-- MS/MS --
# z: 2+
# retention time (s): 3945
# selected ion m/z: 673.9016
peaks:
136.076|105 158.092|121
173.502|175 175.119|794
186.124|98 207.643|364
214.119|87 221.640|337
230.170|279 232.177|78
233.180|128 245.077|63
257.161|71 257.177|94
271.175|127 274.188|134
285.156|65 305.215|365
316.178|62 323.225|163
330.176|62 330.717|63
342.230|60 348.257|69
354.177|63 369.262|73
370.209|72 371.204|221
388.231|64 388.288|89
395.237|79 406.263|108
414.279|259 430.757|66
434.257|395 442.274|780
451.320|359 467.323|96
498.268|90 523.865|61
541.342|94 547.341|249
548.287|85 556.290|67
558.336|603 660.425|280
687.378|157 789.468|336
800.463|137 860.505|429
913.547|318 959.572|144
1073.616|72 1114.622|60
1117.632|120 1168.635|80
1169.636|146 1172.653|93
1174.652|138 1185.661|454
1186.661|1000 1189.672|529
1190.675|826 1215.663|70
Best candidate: (tmtpro)-ELLEAVNVR (0.99)
Modifications: a TMTpro tag on the N-terminus
Theoretical neutral mass: 1345.7890 Da
Intensity explained: 38%
Cleavages seen: 8 of 8
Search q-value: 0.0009
Protein: PML nuclear body scaffold (Pml, F1M589)
Protein's organism: Rattus norvegicus
Observed mass: 1345.789 Da
Order taken from the database: none
Interpreted peaks:
| m/z | ion |
|---|---|
| 158.092 | y1-NH3 |
| 175.119 | y1 |
| 257.161 | y2-NH3 |
| 274.188 | y2 |
| 285.156 | int AVN |
| 305.215 | whole tag |
| 371.204 | y3-NH3 |
| 388.231 | y3 |
| 406.263 | a1 |
| 434.257 | b1 |
| 547.341 | b2 |
| 558.336 | y5 |
| 660.425 | b3 |
| 687.378 | y6 |
| 789.468 | b4 |
| 800.463 | y7 |
| 860.505 | b5 |
| 913.547 | y8 |
| 959.572 | b6 |
| 1073.616 | b7 |

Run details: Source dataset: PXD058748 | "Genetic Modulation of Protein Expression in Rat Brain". Material from Rattus norvegicus was analysed. The sample: material: whole brain. The protein sample was treated with trypsin for digestion. Instrument used: Orbitrap Fusion. Fragmentation used: HCD.